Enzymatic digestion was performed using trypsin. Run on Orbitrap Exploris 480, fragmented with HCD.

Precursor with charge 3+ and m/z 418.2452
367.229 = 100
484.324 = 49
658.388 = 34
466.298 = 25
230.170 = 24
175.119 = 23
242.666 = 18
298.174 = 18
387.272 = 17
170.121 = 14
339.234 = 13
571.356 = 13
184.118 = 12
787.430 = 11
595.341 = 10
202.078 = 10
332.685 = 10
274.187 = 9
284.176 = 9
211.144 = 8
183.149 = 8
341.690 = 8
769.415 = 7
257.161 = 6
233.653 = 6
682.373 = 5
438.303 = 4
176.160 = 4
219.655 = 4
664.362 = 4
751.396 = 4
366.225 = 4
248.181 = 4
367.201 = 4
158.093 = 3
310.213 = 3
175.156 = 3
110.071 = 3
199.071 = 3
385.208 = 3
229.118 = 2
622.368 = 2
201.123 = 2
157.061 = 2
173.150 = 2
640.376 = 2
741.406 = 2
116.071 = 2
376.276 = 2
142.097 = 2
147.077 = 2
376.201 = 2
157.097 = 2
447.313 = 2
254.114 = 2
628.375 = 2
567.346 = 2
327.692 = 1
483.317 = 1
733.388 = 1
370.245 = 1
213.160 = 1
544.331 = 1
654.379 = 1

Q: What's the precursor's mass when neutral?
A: 1251.714 Da, i.e. (m/z − 1.00728) × 3.

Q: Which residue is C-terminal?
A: Arginine (R)

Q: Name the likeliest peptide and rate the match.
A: [TMT6plex]-HVESSPLVR, 99%

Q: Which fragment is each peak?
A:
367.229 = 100 [b1]
484.324 = 49 [y4]
658.388 = 34 [y6]
466.298 = 25 [b2]
230.170 = 24 [tag ion]
175.119 = 23 [y1]
242.666 = 18 [y4 2+]
298.174 = 18 [b3 2+]
387.272 = 17 [y3]
170.121 = 14 [none]
339.234 = 13 [a1]
571.356 = 13 [y5]
184.118 = 12 [b1 2+]
787.430 = 11 [y7]
595.341 = 10 [b3]
202.078 = 10 [none]
332.685 = 10 [b4-H2O 2+]
274.187 = 9 [y2]
284.176 = 9 [none]
211.144 = 8 [int PL]
183.149 = 8 [int PL-CO]
341.690 = 8 [b4 2+]
769.415 = 7 [none]
257.161 = 6 [y2-NH3]
233.653 = 6 [b2 2+]
682.373 = 5 [b4]
438.303 = 4 [a2]
176.160 = 4 [none]
219.655 = 4 [none]
664.362 = 4 [b4-H2O]
751.396 = 4 [b5-H2O]
366.225 = 4 [none]
248.181 = 4 [none]
367.201 = 4 [none]
158.093 = 3 [y1-NH3]
310.213 = 3 [int PLV]
175.156 = 3 [none]
110.071 = 3 [immonium H]
199.071 = 3 [none]
385.208 = 3 [b5 2+]
229.118 = 2 [int VE]
622.368 = 2 [none]
201.123 = 2 [int VE-CO]
157.061 = 2 [none]
173.150 = 2 [none]
640.376 = 2 [y6-H2O]
741.406 = 2 [none]
116.071 = 2 [none]
376.276 = 2 [none]
142.097 = 2 [none]
147.077 = 2 [none]
376.201 = 2 [b5-H2O 2+]
157.097 = 2 [none]
447.313 = 2 [none]
254.114 = 2 [none]
628.375 = 2 [none]
567.346 = 2 [a3]
327.692 = 1 [none]
483.317 = 1 [none]
733.388 = 1 [none]
370.245 = 1 [y3-NH3]
213.160 = 1 [int LV]
544.331 = 1 [none]
654.379 = 1 [a4]

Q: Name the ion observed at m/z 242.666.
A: m/z 242.666: y4 2+, the last 4 residues (PLVR), charge 2+.

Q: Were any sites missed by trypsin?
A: Count: 0.